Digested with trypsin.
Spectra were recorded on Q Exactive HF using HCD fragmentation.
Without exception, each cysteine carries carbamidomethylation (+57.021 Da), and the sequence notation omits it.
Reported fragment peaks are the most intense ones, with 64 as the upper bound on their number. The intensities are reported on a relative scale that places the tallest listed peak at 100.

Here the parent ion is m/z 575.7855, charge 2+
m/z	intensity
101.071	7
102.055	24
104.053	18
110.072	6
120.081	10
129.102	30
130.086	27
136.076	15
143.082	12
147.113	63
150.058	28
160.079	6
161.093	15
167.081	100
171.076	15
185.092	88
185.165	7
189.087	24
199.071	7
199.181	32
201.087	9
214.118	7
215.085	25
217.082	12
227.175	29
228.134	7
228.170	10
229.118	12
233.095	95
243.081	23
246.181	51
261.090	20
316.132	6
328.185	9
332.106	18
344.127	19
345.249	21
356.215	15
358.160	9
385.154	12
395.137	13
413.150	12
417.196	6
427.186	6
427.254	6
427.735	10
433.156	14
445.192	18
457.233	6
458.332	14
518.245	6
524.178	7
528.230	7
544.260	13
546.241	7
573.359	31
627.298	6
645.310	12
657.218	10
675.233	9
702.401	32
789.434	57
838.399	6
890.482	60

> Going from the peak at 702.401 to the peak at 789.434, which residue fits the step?
With a residue mass of 87.032, serine (S) matches the gap of 87.033.

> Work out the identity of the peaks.
ion	m/z
y1+ +K	147.113
y2+ +V	246.181
y3+ +V	345.249
y4+ +L	458.332
y5+ +D	573.359
y6+ +E	702.401
y7+ +S	789.434
y8+ +T	890.482
b2+ +EM	261.090
y1-H2O+	129.102
y1-NH3+	130.086
y2-H2O+	228.170
b2-H2O+	243.081
b3-H2O+	344.127
b6-H2O+	675.233
a1+	102.055
a2+	233.095
int TS-CO	161.093
int TS-H2O	171.076
int TS	189.087
int SE-H2O	199.071
int SE	217.082
int DL	229.118
int DLV	328.185
int SED	332.106
int EDL	358.160
int DLVV	427.254
int TSED	433.156
int SEDL	445.192
imm. M	104.053

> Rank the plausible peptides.
EMTSEDLVVK (0.99)

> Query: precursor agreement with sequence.
The m/z should be 575.7866 in theory, so the error is -2.0 ppm.

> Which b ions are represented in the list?
b2.

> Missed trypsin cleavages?
There are none.

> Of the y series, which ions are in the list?
y1, y2, y3, y4, y5, y6, y7 and y8.